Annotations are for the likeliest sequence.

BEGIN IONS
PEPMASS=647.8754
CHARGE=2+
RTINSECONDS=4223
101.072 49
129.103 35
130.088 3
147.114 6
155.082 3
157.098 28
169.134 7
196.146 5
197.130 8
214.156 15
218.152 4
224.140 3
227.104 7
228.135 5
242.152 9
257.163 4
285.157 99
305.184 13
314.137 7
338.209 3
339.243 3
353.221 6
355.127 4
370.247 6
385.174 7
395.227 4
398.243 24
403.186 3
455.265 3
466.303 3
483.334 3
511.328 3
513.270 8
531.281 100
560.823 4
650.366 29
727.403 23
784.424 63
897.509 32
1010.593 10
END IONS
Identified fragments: 147.114 = y1; 218.152 = y2; 305.184 = y3; 531.281 = y5; 727.403 = y7; 784.424 = y8; 897.509 = y9; 1010.593 = y10; 157.098 = b2; 285.157 = b3; 398.243 = b4; 511.328 = b5; 130.088 = y1-NH3; 513.270 = y5-H2O; 560.823 = y11-H2O^2+; 129.103 = a2; 257.163 = a3; 370.247 = a4; 483.334 = a5; 155.082 = internal GP; 169.134 = internal PV-CO; 197.130 = internal PV; 214.156 = internal QI-CO; 227.104 = internal PE; 228.135 = internal VQ; 242.152 = internal QI; 314.137 = internal PES; 385.174 = internal PESA; 101.072 = imm Q
First choice: GVQILGPVPESAK
Match confidence: 99%
PTMs: none | Chemical formula: C58H99N15O18 | Theoretical neutral mass: 1293.7293 Da | Mass error: +5.4 ppm | Cleavages seen: 9 of 12 | From protein: Malate synthase (MLS1, Q5APD2) | Observed mass: 1293.736 Da | Order not fixed by the main ion series: G1-V2, P7-V8, P9-E10

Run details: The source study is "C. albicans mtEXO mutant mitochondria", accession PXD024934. Material from Candida albicans was analysed. Sample conditions: material: isolated mitochondria; extract: FASP trypsin digest. Protease used: trypsin. Mass spectrometer LTQ Orbitrap Elite, fragmentation HCD.